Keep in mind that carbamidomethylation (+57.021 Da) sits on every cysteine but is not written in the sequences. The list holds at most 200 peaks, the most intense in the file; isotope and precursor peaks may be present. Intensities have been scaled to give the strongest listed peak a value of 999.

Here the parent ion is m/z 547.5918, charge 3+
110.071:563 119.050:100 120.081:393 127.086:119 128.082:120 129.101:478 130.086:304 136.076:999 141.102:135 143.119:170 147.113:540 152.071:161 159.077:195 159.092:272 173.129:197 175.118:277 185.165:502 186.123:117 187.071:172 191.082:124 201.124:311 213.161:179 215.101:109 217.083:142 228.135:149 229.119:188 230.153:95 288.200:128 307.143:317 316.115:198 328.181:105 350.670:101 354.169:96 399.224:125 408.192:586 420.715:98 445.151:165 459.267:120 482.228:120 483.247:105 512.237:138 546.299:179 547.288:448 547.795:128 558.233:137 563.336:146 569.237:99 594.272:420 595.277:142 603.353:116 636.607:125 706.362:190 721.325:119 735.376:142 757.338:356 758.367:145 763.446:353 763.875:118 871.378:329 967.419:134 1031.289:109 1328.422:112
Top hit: LVDAEELNYWTCK
Match probability: 99%
Not ruled out: none in contention
Modified residues: only the fixed ones
Protein's organism: Mus musculus
Measured neutral mass: 1639.754 Da
Fragment ions: y_1 147.11; y_2 307.14; y_3 408.19; y_4 594.27; y_5 757.34; y_6 871.38; b_2 213.16; b_4 399.22; y_1-18 129.10; y_1-17 130.09; a_2 185.17; internal DA-28 159.08; internal DA 187.07; internal VD 215.10; internal LN 228.14; internal DAE 316.12; imm. Y 136.08; imm. W 159.09; y_4 M+1 595.28

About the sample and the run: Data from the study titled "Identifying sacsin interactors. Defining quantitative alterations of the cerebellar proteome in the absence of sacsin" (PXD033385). Species in the dataset: Homo sapiens and Mus musculus. Digestion: trypsin. Fragmentation used: HCD.